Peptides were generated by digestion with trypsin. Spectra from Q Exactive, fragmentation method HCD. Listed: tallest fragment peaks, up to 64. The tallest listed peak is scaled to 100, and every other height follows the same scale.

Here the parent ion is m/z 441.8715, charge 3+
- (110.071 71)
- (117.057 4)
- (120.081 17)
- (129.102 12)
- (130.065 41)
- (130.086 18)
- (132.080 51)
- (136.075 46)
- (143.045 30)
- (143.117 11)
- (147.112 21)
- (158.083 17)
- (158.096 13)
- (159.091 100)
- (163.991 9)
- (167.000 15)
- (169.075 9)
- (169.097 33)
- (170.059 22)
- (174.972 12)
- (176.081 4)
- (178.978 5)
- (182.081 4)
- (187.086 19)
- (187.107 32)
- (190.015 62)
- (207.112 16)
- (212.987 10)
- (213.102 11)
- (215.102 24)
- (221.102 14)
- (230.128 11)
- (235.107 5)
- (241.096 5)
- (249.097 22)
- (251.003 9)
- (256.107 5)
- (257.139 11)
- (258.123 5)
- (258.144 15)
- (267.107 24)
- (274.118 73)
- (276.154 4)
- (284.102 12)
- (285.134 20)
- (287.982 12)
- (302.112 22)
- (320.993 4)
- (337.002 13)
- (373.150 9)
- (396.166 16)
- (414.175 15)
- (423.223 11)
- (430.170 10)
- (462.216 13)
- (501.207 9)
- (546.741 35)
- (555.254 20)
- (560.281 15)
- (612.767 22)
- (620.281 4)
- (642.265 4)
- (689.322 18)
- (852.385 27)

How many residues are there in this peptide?
10 residues.

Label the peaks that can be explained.
147.11: y1+ +K, 276.15: y2+ +E, 423.22: y3+ +F, 560.28: y4+ +H, 689.32: y5+ +E, 852.39: y6+ +Y, 462.22: y7++ +A, 555.25: y8++ +W, 612.77: y9++ +D, 215.10: b2+ +VD, 129.10: y1-H2O+, 130.09: y1-NH3+, 258.14: y2-H2O+, 546.74: y8-NH3++, 187.11: a2+, 207.11: int(AY-CO), 230.13: int(WA-CO), 235.11: int(AY), 249.10: int(EH-H2O), 257.14: int(HF-CO), 258.12: int(WA), 267.11: int(EH), 274.12: int(DW-CO), 285.13: int(HF), 302.11: int(DW), 373.15: int(DWA), 396.17: int(EHF-H2O), 414.18: int(EHF), 430.17: int(YEH), 501.21: int(AYEH), 110.07: imm. H, 120.08: imm. F, 136.08: imm. Y, 159.09: imm. W

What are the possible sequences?
VDWAYEHFEK
Confidence: 99%

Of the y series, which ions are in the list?
y1, y2, y3, y4, y5, y6, y7, y8 and y9.

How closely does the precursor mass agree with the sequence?
The theoretical value, m/z 441.8717, yields a relative error of -0.4 ppm.